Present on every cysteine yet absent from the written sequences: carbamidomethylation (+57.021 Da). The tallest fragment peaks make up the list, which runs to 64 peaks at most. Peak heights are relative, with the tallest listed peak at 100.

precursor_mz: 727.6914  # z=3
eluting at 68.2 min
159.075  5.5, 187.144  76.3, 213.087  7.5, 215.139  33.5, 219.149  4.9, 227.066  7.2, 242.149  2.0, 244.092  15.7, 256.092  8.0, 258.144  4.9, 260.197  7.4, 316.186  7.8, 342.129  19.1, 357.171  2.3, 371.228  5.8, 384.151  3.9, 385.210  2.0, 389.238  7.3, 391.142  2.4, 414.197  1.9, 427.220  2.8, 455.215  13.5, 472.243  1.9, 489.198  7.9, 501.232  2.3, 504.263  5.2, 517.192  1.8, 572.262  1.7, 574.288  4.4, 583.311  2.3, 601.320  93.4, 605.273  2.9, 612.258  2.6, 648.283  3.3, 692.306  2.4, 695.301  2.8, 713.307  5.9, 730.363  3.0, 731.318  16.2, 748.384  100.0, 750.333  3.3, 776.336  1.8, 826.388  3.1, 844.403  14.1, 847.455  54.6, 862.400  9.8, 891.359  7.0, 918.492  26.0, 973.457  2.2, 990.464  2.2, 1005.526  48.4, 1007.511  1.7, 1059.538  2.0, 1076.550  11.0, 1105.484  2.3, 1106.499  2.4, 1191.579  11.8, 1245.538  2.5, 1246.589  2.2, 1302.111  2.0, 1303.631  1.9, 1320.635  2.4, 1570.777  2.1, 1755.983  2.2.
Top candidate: TLTSSDSGLQDASAVFPDELK
ID confidence: near certain, 99%
Mods: none
Error: +1.8 ppm
Bond coverage: 15 of 20
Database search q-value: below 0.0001
Protein: Endonuclease/exonuclease/phosphatase domain-containing protein (SMACR_02546, A0A8S8ZST3)
Residues: 207-227
Organism: Sordaria macrospora
Precursor neutral mass: 2180.052 Da
Annotation:
m/z 159.075: AS internal
m/z 187.144: a2
m/z 213.087: PD internal
m/z 215.139: b2
m/z 242.149: LQ internal
m/z 244.092: QD internal
m/z 258.144: SGL internal
m/z 260.197: y2
m/z 316.186: b3
m/z 342.129: PDE internal
m/z 371.228: y3-H2O
m/z 385.210: b4-H2O
m/z 389.238: y3
m/z 391.142: TSSD internal
m/z 414.197: GLQD internal
m/z 455.215: PDEL internal
m/z 472.243: b5-H2O
m/z 489.198: FPDE internal
m/z 504.263: y4
m/z 583.311: y5-H2O
m/z 601.320: y5
m/z 605.273: b6
m/z 692.306: b7
m/z 730.363: y6-H2O
m/z 731.318: b8-H2O
m/z 748.384: y6
m/z 844.403: b9-H2O
m/z 847.455: y7
m/z 862.400: b9
m/z 918.492: y8
m/z 973.457: b10-NH3
m/z 990.464: b10
m/z 1005.526: y9
m/z 1059.538: y10-NH3
m/z 1076.550: y10
m/z 1105.484: b11
m/z 1191.579: y11
m/z 1245.538: b13-H2O

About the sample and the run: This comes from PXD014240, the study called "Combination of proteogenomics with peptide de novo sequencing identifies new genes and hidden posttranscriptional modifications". Organism: Sordaria macrospora. Sample details: strain: R19027 (wild type); genotype: wild type; genome: PRJNA391581; material: mycelium; time: 7 days; medium: BMM liquid medium; method: trypsin digestion, pH 8. The peptides come from proteins digested with trypsin.